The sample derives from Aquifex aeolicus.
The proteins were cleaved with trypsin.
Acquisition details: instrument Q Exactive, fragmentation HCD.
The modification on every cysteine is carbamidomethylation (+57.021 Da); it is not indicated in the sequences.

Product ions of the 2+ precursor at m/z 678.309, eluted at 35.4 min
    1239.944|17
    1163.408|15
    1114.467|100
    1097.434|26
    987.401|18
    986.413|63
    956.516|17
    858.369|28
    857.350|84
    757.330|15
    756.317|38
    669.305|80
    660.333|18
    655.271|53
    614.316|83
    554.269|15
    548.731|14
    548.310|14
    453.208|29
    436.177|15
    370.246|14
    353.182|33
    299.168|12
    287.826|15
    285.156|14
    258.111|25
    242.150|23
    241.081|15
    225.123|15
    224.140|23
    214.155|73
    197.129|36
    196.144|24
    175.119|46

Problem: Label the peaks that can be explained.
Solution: 175.12 y1, 214.16 a2, 224.14 b2-18, 225.12 b2-17, 242.15 b2, 258.11 QE internal, 353.18 b3-17, 436.18 y3-17, 453.21 y3, 548.73 y9-18(2+), 655.27 y5, 669.31 precursor-18(2+), 756.32 y6, 986.41 y8, 1097.43 y9-17, 1114.47 y9

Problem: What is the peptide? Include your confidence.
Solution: QIQETTSDYDR, 99%

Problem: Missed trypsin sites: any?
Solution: The peptide contains none.

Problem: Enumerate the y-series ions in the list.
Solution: y1, y3, y5, y6, y8 and y9.

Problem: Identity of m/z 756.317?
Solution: The signal at m/z 756.317 corresponds to y6, namely the last 6 residues (TSDYDR), charge 1+.

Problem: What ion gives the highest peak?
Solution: You are looking at y9 at m/z 1114.467, which corresponds to the last 9 residues (QETTSDYDR), charge 1+.